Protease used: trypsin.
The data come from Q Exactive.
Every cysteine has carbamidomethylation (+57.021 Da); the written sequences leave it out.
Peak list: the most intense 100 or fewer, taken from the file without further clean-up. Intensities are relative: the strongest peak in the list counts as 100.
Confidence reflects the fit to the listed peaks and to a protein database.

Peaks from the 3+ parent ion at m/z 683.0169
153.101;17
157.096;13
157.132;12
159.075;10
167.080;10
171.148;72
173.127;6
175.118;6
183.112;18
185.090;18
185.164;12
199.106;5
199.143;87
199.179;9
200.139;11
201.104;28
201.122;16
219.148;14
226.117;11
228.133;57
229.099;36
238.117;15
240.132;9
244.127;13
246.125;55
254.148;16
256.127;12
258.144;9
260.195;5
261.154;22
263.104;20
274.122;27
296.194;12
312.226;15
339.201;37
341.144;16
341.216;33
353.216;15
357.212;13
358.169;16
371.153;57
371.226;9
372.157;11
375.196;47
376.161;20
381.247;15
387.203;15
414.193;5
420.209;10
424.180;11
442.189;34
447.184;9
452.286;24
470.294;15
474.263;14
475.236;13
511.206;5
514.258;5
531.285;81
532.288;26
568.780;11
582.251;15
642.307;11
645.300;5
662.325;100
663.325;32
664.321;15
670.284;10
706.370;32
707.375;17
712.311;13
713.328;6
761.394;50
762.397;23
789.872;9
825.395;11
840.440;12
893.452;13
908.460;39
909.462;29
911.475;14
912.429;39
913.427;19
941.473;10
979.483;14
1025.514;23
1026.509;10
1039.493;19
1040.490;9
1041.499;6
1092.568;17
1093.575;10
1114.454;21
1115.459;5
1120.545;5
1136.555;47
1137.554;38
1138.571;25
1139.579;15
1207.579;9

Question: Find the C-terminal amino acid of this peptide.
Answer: K, that is, lysine.

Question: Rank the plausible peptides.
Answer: {"VVISAPSADAPMFVMGVNNK": 0.99}

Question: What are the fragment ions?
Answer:
171.148: a2
199.143: b2
238.117: int SAP-H2O
244.127: y2-NH3
256.127: int SAP
261.154: y2
312.226: b3
358.169: y3-NH3
371.153: int PSAD
371.226: int VISA
372.157: int PSAD 13C
375.196: y3
381.247: b4-H2O
387.203: int VMGV
442.189: int PSADA
452.286: b5-H2O
470.294: b5
474.263: y4
475.236: int PMFV
514.258: y5-NH3
531.285: y5
532.288: y5 13C
568.780: y10 2+
645.300: y6-NH3
662.325: y6
663.325: y6 13C
761.394: y7
762.397: y7 13C
840.440: b9
908.460: y8
909.462: y8 13C
911.475: b10
1039.493: y9
1040.490: y9 13C
1041.499: y9 13C2
1136.555: y10
1137.554: y10 13C
1207.579: y11

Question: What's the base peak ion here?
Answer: m/z: 662.325 | Ion: y6 | Description: the last 6 residues (MGVNNK), charge 1+

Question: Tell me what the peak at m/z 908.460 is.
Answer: Assignment for m/z 908.460: y8, i.e. the last 8 residues (FVMGVNNK), charge 1+.